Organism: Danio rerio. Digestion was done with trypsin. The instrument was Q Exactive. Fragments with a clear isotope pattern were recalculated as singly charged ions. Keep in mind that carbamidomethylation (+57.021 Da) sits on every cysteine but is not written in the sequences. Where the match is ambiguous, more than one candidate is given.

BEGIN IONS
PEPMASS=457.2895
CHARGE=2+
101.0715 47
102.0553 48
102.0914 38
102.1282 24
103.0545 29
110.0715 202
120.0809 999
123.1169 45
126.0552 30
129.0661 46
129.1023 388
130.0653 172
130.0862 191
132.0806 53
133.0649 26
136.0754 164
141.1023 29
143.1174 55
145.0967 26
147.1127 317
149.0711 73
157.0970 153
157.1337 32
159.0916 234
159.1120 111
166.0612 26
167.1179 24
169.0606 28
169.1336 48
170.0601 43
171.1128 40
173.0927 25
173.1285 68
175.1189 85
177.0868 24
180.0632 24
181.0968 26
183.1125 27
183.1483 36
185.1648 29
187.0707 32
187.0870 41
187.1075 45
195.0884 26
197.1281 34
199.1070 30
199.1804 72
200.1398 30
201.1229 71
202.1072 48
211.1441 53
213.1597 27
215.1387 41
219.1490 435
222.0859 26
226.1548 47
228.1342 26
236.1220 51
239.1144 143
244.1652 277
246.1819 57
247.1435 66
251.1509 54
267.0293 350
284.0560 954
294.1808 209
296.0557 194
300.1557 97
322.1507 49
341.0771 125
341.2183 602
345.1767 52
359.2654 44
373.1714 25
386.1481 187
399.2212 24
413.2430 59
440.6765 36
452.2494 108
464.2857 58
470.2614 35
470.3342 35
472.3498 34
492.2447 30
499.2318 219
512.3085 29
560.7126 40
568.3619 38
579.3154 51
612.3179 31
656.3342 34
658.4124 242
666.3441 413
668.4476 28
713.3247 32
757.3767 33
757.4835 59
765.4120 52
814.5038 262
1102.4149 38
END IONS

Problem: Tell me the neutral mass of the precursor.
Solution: Neutral mass: 912.564 Da; formula: (m/z − 1.00728) × 2.

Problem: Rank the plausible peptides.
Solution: VGVGEILVK
Confidence in the match: 99%

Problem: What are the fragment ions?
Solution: {"Imm-E": 102.0553, "a2": 129.1023, "y1-NH3": 130.0862, "y1": 147.1127, "b2": 157.0970, "y2": 246.1819, "y3": 359.2654, "y4": 472.3498, "y6": 658.4124, "y7": 757.4835, "y8": 814.5038}

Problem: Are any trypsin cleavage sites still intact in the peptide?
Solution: The peptide contains none.

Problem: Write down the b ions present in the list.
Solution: b2.

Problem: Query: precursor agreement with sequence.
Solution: Since the calculated m/z is 457.2895, the error works out to 0.0 ppm.

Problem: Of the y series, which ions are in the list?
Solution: y1, y2, y3, y4, y6, y7 and y8.